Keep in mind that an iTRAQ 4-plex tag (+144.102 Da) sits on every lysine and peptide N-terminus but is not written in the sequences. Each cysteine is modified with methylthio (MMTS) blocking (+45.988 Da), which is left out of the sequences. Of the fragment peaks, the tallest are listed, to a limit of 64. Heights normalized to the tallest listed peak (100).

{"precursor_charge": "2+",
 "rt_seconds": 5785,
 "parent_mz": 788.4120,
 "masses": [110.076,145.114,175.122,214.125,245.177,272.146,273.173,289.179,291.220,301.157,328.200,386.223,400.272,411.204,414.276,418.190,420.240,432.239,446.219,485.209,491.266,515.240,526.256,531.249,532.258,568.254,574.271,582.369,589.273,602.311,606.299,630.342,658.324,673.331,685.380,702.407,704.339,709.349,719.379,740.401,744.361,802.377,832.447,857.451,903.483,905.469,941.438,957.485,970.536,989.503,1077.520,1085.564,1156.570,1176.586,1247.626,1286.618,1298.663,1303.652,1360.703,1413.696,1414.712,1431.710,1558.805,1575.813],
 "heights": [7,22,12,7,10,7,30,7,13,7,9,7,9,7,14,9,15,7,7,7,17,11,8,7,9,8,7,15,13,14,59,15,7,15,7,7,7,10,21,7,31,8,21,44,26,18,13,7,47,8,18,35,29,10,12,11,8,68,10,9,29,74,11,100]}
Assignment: QFADILAAANQNR
ID confidence: 0.99
PTMs: only the fixed ones
Elemental formula: C65[13C]3H110N21[15N]O21
Calculated monoisotopic mass: 1574.8287 Da
Error: -12.2 ppm
Share of listed intensity explained: 41%
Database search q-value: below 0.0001
Source protein: DUF2249 domain-containing protein (DN052_16055, A0A2W1KB48)
Protein positions: 109-121
Organism: Acidithiobacillus ferrooxidans
Order not fixed by the main ion series: N10-N12
Explained peaks: 175.122 y1, 245.177 a1, 420.240 b2, 491.266 b3, 531.249 y4, 589.273 b4-NH3, 602.311 y5, 606.299 b4, 673.331 y6, 719.379 b5, 744.361 y7, 832.447 b6, 857.451 y8, 903.483 b7, 970.536 y9, 1085.564 y10, 1286.618 y12-NH3, 1303.652 y12

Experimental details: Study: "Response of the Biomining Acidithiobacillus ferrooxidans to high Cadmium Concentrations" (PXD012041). Material from Acidithiobacillus ferrooxidans ATCC 53993 was analysed. Conditions of this sample: strain: ATCC 53993; material: cells; itraq mix: control (114), adapted to 100 mM CdSO4 (115), 60 min shock in 75 mM CdSO4 (116). Proteins were cut into peptides with trypsin. The instrument in this experiment was TripleTOF 5600.